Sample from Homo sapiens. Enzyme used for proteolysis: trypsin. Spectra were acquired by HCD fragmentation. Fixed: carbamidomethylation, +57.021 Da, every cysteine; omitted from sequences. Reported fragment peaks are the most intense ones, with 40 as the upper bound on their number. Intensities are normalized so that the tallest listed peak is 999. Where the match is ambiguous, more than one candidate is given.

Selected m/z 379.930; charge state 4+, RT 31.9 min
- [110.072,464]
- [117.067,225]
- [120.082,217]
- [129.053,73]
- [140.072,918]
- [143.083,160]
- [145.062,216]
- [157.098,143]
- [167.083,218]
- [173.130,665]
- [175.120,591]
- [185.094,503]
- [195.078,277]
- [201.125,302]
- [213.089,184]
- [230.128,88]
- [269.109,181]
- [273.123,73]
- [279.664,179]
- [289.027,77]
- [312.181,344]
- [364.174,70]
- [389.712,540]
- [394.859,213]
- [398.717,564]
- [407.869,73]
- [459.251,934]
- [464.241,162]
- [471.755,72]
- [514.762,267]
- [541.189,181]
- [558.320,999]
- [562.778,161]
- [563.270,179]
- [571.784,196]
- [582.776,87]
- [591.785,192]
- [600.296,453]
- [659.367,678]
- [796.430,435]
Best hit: ETSGNTMHTVFHR
Chance of being right: 90%
PTMs: none; Elemental formula: C63H97N21O21S; Matched intensity: 76%; Bond coverage: 10 of 12; Protein match: Gametogenetin-binding protein 2 (GGNBP2, Q9H3C7); Position in protein: 562-574; Taxon: Homo sapiens; Neutral mass: 1515.691 Da
Explained peaks: {"110.072": "imm. H", "117.067": "int SG-CO", "120.082": "imm. F", "145.062": "int SG", "173.130": "int TV-CO", "175.120": "y1", "201.125": "int TV", "213.089": "b2-H2O", "230.128": "y3 2+", "269.109": "int MH", "273.123": "int GNT", "279.664": "y4 2+", "312.181": "y2", "389.712": "y6-H2O 2+", "398.717": "y6 2+", "459.251": "y3", "464.241": "y7 2+", "514.762": "y8 2+", "558.320": "y4", "562.778": "y9-H2O 2+", "563.270": "y9-NH3 2+", "571.784": "y9 2+", "591.785": "y10-NH3 2+", "600.296": "y10 2+", "659.367": "y5", "796.430": "y6"}